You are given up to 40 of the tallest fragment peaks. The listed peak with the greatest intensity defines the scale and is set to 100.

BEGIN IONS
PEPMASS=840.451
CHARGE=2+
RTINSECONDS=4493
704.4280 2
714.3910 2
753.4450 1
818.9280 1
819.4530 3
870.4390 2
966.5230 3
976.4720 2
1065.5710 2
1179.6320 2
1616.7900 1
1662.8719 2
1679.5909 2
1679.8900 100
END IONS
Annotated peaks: y6 at 704.4280; y7 +N(+0.98) at 819.4530; y8 +F at 966.5230; y10 +NV at 1179.6320; b9 at 976.4720; prec at 1679.8900
Rank 1: KGTDVNVFN(+0.98)TILTTR
Match probability: 90%
PTMs: deamidation on N9
Molecular formula: C73H122N20O25
Theoretical neutral mass: 1678.8890 Da
Matched intensity: 91%
Bonds covered: 4 of 14
Protein match: Annexin A1 (ANXA1, P04083)
Observed mass: 1678.887 Da

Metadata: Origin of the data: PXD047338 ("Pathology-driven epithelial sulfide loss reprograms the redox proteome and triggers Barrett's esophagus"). Organism(s): Homo sapiens. Experimental condition: material: esophageal biopsy. For digestion, trypsin was used. Mass spectrometer used: timsTOF Pro 2.